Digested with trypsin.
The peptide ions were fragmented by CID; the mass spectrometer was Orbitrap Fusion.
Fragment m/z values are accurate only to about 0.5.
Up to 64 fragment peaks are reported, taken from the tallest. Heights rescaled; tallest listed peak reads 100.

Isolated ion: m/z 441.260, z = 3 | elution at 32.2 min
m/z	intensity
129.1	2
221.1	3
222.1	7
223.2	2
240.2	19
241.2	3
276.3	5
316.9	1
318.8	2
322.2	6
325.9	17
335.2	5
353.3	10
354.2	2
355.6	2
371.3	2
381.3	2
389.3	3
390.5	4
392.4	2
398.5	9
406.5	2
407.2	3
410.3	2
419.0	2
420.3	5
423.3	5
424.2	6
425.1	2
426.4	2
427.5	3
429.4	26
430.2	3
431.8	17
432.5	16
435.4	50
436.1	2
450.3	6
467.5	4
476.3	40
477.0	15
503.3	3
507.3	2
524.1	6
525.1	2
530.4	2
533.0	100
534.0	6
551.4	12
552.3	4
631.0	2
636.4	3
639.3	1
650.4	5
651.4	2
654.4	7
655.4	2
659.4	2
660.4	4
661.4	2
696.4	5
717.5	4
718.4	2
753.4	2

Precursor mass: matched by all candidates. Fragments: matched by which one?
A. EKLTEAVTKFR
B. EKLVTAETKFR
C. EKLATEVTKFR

C fits best.

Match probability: 0.99
Peak annotations: 533.0 = y(9)^2, 435.4 = precursor-H2O^3, 476.3 = y(8)^2, 240.2 = b(2)-H2O, 431.8 = y(7)-H2O^2, 325.9 = y(5)^2, 551.4 = y(4), 353.3 = b(3)-H2O, 398.5 = y(10)^3, 322.2 = y(2), 450.3 = y(3), 650.4 = y(5), 390.5 = y(6)^2, 552.3 = y(4) iso1, 651.4 = y(5) iso1, 354.2 = b(3)-H2O iso1